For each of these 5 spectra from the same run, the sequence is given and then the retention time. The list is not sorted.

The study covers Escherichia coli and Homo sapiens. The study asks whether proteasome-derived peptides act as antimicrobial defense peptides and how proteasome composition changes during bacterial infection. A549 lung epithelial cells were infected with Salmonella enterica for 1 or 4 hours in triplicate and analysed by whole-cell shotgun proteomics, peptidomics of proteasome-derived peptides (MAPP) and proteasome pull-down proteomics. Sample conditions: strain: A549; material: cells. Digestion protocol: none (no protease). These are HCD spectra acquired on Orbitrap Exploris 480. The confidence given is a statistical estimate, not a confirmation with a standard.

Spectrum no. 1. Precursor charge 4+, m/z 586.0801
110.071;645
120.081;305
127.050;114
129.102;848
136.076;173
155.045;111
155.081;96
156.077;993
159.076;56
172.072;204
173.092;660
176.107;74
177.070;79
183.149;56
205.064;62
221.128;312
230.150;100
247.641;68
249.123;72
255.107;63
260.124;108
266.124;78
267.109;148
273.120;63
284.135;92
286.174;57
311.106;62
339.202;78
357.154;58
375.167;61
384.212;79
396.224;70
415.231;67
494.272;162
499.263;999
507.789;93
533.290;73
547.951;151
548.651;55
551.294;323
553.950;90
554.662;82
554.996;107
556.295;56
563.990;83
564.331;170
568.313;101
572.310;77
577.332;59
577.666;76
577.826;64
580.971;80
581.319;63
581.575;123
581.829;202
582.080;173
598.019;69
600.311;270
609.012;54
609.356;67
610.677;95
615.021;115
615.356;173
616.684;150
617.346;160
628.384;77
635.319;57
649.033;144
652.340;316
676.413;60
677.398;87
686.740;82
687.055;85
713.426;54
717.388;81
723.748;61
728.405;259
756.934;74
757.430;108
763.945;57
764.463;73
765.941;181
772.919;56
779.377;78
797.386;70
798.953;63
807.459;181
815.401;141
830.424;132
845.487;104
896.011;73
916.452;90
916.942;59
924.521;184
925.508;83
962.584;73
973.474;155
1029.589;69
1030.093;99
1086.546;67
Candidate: RQVDTKTGKLKIGTYTGPLQH
Estimated probability: 99%
Labelled peaks: 499.263 = b(4) | 156.077 = y(1) | 110.071 = Imm-H | 551.294 = y(5) | 652.340 = y(6) | 600.311 = b(5) | 728.405 = b(6) | 581.829 = precursor-NH3++++ | 924.521 = b(17)++ | 807.459 = y(15)++ | 136.076 = Imm-Y | 582.080 = precursor-NH3++++ isotope | 615.356 = y(17)+++ isotope | 564.331 = b(10)++ | 494.272 = y(4) | 973.474 = y(9) | 616.684 = b(17)+++ | 267.109 = y(2)-NH3 | 649.033 = b(18)+++ | 815.401 = y(7) | 581.575 = precursor-H2O++++ | 615.021 = y(17)+++ | 757.430 = y(14)++ isotope | 845.487 = b(15)++ | 230.150 = TK internal | 1030.093 = b(19)++ isotope | 155.081 = GP internal | 507.789 = b(9)++ | 284.135 = y(2) | 916.452 = y(8) | 563.990 = b(15)+++ | 266.124 = y(2)-H2O | 339.202 = PLQ internal | 628.384 = b(11)++ | 756.934 = y(14)++ | 896.011 = b(16)++ | 396.224 = GPLQ internal | 797.386 = y(7)-H2O | 1029.589 = b(19)++ | 247.641 = y(4)++ | 415.231 = b(7)++ | 676.413 = b(12)-NH3++ | 635.319 = y(6)-NH3 | 159.076 = TG internal | 713.426 = b(13)++
Retention time: 35.8 min

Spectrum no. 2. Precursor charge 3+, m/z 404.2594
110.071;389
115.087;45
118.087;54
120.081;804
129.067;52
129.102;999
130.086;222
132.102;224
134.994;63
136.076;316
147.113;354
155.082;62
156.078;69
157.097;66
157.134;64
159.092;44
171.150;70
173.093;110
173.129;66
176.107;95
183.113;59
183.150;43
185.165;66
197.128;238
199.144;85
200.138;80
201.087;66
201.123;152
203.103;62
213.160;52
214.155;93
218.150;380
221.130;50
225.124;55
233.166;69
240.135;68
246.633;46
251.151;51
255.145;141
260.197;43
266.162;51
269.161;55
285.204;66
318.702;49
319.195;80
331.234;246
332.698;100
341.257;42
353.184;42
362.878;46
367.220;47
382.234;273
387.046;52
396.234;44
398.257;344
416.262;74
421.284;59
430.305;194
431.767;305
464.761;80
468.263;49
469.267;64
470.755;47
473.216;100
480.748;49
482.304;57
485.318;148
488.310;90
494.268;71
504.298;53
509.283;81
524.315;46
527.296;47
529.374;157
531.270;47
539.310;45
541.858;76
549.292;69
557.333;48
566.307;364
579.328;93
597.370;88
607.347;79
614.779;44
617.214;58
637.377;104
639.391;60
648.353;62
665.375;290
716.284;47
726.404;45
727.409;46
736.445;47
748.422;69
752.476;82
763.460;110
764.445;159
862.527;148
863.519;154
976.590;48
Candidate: QLQRGVVVLAK
Estimated probability: 99%
Labelled peaks: 129.102 = y(1)-H2O | 218.150 = y(2) | 566.307 = b(5)-NH3 | 147.113 = y(1) | 398.257 = precursor-H2O+++ | 431.767 = b(8)-H2O++ | 665.375 = b(6)-NH3 | 382.234 = b(7)-H2O++ | 331.234 = y(3) | 130.086 = y(1)-NH3 | 430.305 = y(4) | 764.445 = b(7)-NH3 | 529.374 = y(5) | 863.519 = b(8)-NH3 | 201.123 = y(2)-NH3 | 862.527 = b(8)-H2O | 485.318 = y(9)++ | 255.145 = b(4)-NH3++ | 763.460 = b(7)-H2O | 332.698 = b(6)-H2O++ | 214.155 = a(2) | 488.310 = b(9)-H2O++ | 199.144 = VV internal | 509.283 = b(4)-NH3 | 200.138 = y(2)-H2O | 541.858 = y(10)++ | 171.150 = VV-CO internal | 185.165 = VL-CO internal | 157.097 = GV internal | 421.284 = y(8)++ | 225.124 = b(2)-NH3 | 213.160 = VL internal | 976.590 = b(9)-NH3 | 524.315 = b(10)-NH3++ | 353.184 = b(3)-NH3
Retention time: 34.7 min

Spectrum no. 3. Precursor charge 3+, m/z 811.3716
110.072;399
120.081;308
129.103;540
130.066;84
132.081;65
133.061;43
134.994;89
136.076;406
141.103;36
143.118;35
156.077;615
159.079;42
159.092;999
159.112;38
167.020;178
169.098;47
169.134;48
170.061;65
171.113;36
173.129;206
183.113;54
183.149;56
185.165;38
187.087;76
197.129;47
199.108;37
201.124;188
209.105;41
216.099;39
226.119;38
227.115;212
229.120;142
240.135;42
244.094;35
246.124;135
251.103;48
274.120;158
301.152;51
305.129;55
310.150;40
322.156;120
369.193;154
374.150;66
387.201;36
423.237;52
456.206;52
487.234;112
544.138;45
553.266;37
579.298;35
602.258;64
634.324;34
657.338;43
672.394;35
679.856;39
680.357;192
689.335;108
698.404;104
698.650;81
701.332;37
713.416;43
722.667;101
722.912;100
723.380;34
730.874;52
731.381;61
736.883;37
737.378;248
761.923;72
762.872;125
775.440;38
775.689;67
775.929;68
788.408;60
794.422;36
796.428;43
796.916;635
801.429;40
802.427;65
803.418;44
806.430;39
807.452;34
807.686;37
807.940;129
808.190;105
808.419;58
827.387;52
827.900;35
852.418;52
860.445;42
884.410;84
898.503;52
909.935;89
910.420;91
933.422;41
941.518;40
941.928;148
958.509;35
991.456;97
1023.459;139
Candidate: ISWYDNEFGYSNRVVDLM[+15.9949]AH
Estimated probability: 99%
Labelled peaks: 159.092 = Imm-W | 156.077 = y(1) | 136.076 = Imm-Y | 110.072 = Imm-H | 120.081 = Imm-F | 227.115 = y(2) | 173.129 = a(2) | 201.124 = b(2) | 274.120 = SW internal | 369.193 = b(3)-H2O | 941.928 = y(16)++ | 229.120 = DL internal | 1023.459 = y(17)++ | 246.124 = SW-CO internal | 762.872 = y(13)++ | 487.234 = y(4) | 689.335 = y(12)++ | 991.456 = y(17)-CH4SO++ | 884.410 = y(15)++ | 374.150 = y(3) | 602.258 = y(5) | 731.381 = y(13)-CH4SO++ isotope | 183.113 = b(2)-H2O | 730.874 = y(13)-CH4SO++ | 423.237 = y(4)-CH4SO | 852.418 = y(15)-CH4SO++ | 827.387 = y(14)++ | 251.103 = YS internal | 657.338 = y(12)-CH4SO++ | 933.422 = y(16)-NH3++ | 209.105 = y(2)-H2O | 310.150 = y(3)-CH4SO | 216.099 = NE-CO internal | 701.332 = y(6) | 387.201 = b(3) | 244.094 = NE internal | 579.298 = y(10)++
Retention time: 68.6 min

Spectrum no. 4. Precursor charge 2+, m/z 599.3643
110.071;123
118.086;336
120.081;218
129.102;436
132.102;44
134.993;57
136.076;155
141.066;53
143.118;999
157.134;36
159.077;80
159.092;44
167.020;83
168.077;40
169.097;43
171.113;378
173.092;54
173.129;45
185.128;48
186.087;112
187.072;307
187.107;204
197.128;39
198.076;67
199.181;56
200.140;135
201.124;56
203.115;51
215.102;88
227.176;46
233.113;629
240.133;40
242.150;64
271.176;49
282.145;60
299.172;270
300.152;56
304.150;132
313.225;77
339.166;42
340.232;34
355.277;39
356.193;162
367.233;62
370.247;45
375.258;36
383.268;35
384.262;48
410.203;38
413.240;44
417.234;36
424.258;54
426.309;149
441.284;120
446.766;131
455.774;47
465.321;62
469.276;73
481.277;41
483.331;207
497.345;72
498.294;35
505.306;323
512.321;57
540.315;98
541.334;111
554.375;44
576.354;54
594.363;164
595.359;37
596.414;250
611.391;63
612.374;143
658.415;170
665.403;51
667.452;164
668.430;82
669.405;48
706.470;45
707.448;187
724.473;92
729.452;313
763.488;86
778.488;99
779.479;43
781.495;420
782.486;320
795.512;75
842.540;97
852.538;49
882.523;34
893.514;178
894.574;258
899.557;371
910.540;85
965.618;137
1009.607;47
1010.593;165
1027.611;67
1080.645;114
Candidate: GIQGLAKLIADV
Estimated probability: 99%
Labelled peaks: 143.118 = a(2) | 233.113 = y(2) | 781.495 = b(8) | 171.113 = b(2) | 899.557 = y(9) | 118.086 = y(1) | 505.306 = y(10)-H2O++ | 729.452 = y(7) | 187.072 = AD internal | 299.172 = b(3) | 894.574 = b(9) | 658.415 = y(6) | 1010.593 = y(10)-NH3 | 356.193 = b(4) | 426.309 = LAKL internal | 965.618 = b(10) | 200.140 = AK internal | 304.150 = y(3) | 441.284 = a(5) | 1080.645 = b(11) | 186.087 = QG internal | 540.315 = b(6) | 842.540 = y(8) | 215.102 = y(2)-H2O | 763.488 = b(8)-H2O | 159.077 = AD-CO internal | 313.225 = LAK internal | 469.276 = b(5) | 1027.611 = y(10) | 242.150 = IQ internal | 282.145 = b(3)-NH3 | 512.321 = a(6) | 199.181 = LI-CO internal | 271.176 = a(3) | 185.128 = LA internal | 1009.607 = y(10)-H2O | 227.176 = LI internal | 370.247 = GLAK internal | 413.240 = LIAD internal | 339.166 = b(4)-NH3 | 157.134 = LA-CO internal | 417.234 = y(4) | 882.523 = y(9)-NH3
Retention time: 85.8 min

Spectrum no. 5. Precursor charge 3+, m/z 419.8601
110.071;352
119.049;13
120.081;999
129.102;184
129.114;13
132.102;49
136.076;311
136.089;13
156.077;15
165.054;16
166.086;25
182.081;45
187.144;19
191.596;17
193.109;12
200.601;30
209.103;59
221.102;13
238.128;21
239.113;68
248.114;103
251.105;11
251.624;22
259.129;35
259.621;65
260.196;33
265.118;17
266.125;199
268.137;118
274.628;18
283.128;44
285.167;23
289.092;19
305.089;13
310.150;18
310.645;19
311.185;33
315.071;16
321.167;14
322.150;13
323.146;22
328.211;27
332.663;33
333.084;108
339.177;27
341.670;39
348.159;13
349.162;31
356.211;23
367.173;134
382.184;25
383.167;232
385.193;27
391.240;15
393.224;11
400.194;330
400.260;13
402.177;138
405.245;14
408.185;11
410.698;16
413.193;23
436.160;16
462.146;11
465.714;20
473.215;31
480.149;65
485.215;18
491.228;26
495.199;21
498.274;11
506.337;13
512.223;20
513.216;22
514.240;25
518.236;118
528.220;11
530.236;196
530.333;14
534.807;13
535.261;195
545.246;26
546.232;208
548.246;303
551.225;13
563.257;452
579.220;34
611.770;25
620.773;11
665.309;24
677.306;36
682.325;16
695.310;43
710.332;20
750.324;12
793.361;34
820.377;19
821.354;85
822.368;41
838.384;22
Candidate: QRDYFGAHTY
Estimated probability: 99%
Labelled peaks: 120.081 = Imm-F | 563.257 = b(4) | 110.071 = Imm-H | 400.194 = b(3) | 136.076 = Imm-Y | 548.246 = y(5) | 383.167 = b(3)-NH3 | 546.232 = b(4)-NH3 | 266.125 = GAH internal | 530.236 = y(5)-H2O | 535.261 = a(4) | 402.177 = y(3)-H2O | 367.173 = GAHT internal | 268.137 = b(2)-NH3 | 821.354 = b(7)-NH3 | 239.113 = HT internal | 209.103 = AH internal | 182.081 = y(1) | 283.128 = y(2) | 695.310 = y(6) | 677.306 = y(6)-H2O | 473.215 = y(4)-H2O | 200.601 = b(3)++ | 491.228 = y(4) | 545.246 = b(4)-H2O | 382.184 = b(3)-H2O | 285.167 = b(2) | 413.193 = FGAH internal | 838.384 = b(7) | 710.332 = b(5) | 820.377 = b(7)-H2O | 274.628 = y(5)++ | 310.150 = AHT internal | 265.118 = y(2)-H2O | 191.596 = b(3)-H2O++ | 410.698 = b(7)-H2O++ | 348.159 = y(6)++ | 129.114 = Imm-R | 221.102 = HT-H2O internal | 750.324 = b(6)-NH3
Retention time: 33.7 min